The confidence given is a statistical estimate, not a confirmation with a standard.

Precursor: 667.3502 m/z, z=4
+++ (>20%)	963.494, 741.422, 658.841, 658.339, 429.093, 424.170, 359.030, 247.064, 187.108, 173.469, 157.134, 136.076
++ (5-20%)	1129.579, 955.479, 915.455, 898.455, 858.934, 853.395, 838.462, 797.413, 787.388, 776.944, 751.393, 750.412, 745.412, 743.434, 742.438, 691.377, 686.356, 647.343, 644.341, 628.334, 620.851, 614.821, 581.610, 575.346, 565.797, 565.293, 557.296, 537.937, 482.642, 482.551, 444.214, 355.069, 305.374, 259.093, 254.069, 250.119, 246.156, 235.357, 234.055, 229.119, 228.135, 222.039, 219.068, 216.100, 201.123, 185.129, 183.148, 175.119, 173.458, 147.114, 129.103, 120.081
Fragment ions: {"175.119": "y1", "246.156": "y2", "787.388": "y7", "915.455": "y8", "1129.579": "y10", "565.293": "y10^2", "686.356": "y12^2", "963.494": "y17^2", "185.129": "b2", "628.334": "b6", "741.422": "b7", "838.462": "b8", "157.134": "a2", "444.214": "int. AGEK(cm)", "120.081": "immonium F", "565.797": "y10^2 M+1"}
Interpretation: IAAGEK(cm)IPLSQEEITLQGHAFEAR [35%]

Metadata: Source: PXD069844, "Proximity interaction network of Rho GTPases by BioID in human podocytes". Organism of origin: Homo sapiens. Sample conditions: material: immortalized podocytes, streptavidin pulldown; treatment: BioID bait Cdc42; genotype: wild type. Enzymatic digestion was performed using trypsin. Acquisition was done on Orbitrap Fusion.